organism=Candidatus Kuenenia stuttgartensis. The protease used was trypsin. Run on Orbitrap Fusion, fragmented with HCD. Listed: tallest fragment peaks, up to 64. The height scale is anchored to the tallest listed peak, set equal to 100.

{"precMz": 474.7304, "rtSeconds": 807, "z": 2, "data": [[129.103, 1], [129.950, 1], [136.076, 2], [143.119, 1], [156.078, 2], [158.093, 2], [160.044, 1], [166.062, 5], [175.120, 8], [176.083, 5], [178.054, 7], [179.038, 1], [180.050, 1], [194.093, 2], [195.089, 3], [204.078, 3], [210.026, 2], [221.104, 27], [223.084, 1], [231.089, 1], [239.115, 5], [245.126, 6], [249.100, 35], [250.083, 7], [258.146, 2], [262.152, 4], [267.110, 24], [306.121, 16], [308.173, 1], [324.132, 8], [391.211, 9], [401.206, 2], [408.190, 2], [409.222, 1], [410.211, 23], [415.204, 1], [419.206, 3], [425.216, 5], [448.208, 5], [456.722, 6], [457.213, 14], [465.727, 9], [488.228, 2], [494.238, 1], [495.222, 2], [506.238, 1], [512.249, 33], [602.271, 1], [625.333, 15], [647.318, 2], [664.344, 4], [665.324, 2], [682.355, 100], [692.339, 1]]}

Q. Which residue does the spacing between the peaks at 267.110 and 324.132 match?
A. A difference of 57.022 is observed; it matches glycine (G), residue mass 57.021.

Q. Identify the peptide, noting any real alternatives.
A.
  EHGISYSR - confident

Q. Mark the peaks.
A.
136.076 Imm-Y
158.093 y1-NH3
175.120 y1
195.089 internal-HG
239.115 a2
245.126 y2-NH3
249.100 b2-H2O
258.146 internal-GIS
262.152 y2
267.110 b2
306.121 b3-H2O
308.173 internal-HGI
324.132 b3
401.206 y7-H2O 2+
408.190 y3-NH3
410.211 y7 2+
419.206 b4-H2O
425.216 y3
465.727 parent-H2O 2+
494.238 y4-H2O
495.222 y4-NH3
506.238 b5-H2O
512.249 y4
625.333 y5
664.344 y6-H2O
665.324 y6-NH3
682.355 y6

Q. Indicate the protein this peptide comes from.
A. Large ribosomal subunit protein bL20 (rplT, Q1Q3Z8, Kuenenia stuttgartiensis), residues 70 to 77.